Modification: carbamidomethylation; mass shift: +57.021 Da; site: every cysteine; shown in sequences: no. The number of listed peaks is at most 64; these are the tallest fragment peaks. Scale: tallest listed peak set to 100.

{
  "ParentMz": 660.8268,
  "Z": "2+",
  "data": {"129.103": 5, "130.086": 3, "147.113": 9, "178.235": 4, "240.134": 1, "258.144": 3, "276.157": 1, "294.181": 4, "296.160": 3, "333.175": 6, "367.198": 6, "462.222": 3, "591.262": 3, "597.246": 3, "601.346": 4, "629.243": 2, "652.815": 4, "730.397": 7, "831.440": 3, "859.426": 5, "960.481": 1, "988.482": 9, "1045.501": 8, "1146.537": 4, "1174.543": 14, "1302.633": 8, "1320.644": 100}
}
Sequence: RMSLIEEEGEK (99%)
Mods: none
Precursor error: -0.1 ppm
Cleavages seen: 6 of 10
Precursor neutral mass: 1319.639 Da
Peak assignments: 129.103 y1-H2O, 130.086 y1-NH3, 147.113 y1, 258.144 y2-H2O, 276.157 y2, 333.175 y3, 462.222 y4, 591.262 y5, 601.346 b5, 730.397 b6, 831.440 a7, 859.426 b7, 960.481 a8, 988.482 b8, 1045.501 b9, 1146.537 y10-H2O, 1174.543 b10, 1320.644 parent

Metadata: Organisms in this study: Spodoptera frugiperda and Trichoplusia ni. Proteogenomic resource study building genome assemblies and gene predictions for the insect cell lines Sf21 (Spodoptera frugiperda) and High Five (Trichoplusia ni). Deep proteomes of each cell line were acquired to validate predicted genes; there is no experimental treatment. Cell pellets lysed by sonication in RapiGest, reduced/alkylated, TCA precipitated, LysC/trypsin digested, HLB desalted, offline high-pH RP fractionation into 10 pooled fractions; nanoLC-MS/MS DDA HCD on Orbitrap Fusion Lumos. Recorded for this sample: strain: High Five; material: cells; extract: tryptic peptides, high pH reversed-phase prefractionated; method: MaxQuant Andromeda peak list, HCD FTMS. Digestion enzyme: trypsin. Processing: isotope clusters collapsed and converted to charge 1; other peaks left as measured.